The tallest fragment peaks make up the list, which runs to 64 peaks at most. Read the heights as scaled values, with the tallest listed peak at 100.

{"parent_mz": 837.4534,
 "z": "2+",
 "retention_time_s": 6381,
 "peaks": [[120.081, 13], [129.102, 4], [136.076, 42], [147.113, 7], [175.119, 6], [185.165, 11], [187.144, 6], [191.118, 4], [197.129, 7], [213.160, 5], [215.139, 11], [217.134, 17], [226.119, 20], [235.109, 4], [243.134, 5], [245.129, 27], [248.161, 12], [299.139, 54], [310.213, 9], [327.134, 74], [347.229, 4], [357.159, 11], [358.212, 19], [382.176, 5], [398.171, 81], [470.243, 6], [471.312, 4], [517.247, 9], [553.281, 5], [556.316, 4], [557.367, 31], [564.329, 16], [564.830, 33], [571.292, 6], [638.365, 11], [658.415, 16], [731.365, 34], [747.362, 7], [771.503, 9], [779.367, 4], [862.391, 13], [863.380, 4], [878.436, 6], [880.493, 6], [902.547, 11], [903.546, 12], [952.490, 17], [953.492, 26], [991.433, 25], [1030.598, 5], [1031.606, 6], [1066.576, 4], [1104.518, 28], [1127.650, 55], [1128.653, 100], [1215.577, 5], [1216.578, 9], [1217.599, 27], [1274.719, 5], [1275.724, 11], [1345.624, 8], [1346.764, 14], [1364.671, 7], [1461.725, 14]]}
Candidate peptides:
1. LVPFLLEDTENLDR - highly likely, 90%
Mods: none
Calculated monoisotopic mass: 1672.8672 Da
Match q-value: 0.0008
Species: Rattus norvegicus
Neutral mass: 1672.892 Da
Residues the ladder does not order: L1-V2, T9-D13
Peak assignments: 731.365 [y12++], 1104.518 [y9], 1217.599 [y10], 991.433 [y8], 1461.725 [y12], 862.391 [y7], 120.081 [F immonium], 185.165 [a2], 310.213 [b3], 747.362 [y6], 1364.671 [y11], 175.119 [y1], 213.160 [b2]

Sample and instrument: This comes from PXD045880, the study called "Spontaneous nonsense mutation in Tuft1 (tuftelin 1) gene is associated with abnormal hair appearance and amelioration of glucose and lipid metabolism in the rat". Sample origin: Rattus norvegicus. The sample: strain: BXH6 recombinant inbred; material: liver; genotype: Tuft1 nonsense mutant. The peptides come from proteins digested with trypsin. Mass spectrometer Orbitrap Exploris 480, fragmentation HCD.